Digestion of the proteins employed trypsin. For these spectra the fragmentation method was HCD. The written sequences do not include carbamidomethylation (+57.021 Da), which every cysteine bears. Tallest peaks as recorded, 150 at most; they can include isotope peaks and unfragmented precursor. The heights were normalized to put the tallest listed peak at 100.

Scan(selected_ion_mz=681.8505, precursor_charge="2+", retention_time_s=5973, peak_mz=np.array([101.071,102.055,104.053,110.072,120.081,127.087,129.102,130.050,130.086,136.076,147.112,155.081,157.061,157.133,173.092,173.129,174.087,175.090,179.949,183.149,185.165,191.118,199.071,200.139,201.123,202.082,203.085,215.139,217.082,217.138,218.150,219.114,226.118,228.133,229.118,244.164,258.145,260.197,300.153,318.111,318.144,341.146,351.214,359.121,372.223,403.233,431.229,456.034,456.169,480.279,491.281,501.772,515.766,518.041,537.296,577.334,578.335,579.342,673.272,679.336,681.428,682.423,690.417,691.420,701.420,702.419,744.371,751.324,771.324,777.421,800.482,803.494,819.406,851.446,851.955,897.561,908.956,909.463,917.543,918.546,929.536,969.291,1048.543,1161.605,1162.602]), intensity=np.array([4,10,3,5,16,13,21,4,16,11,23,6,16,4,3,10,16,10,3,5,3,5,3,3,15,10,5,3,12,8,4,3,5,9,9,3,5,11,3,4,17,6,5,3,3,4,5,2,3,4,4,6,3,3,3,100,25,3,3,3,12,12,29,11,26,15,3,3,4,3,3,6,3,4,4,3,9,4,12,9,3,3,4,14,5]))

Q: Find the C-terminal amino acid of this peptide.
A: That is lysine (K).

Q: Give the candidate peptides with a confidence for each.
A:
- NSN(+0.98)ENLLPGYLK, 0.95

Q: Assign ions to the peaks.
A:
  147.112 y1
  260.197 y2
  480.279 y4
  577.334 y5
  690.417 y6
  803.494 y7
  917.543 y8
  1161.605 y10
  202.082 b2
  673.272 b6
  129.102 y1-H2O
  130.086 y1-NH3
  174.087 a2
  127.087 internal PG-CO
  155.081 internal PG
  200.139 internal NL-CO
  228.133 internal NL
  318.144 internal PGY
  359.121 internal N(+0.98)EN
  431.229 internal LPGY
  102.055 imm(E)
  136.076 imm(Y)
  578.335 y5 13C
  579.342 y5 13C2
  691.420 y6 13C
  918.546 y8 13C
  1162.602 y10 13C

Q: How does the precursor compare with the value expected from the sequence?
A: m/z calculated: 681.8486. Resulting error: +2.8 ppm.

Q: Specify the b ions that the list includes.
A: b2 and b6.

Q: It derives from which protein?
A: Serine beta-lactamase-like protein LACTB, mitochondrial (LACTB, P83111), residues 425 to 436.

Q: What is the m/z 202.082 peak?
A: m/z 202.082: b2, the first 2 residues (NS), charge 1+.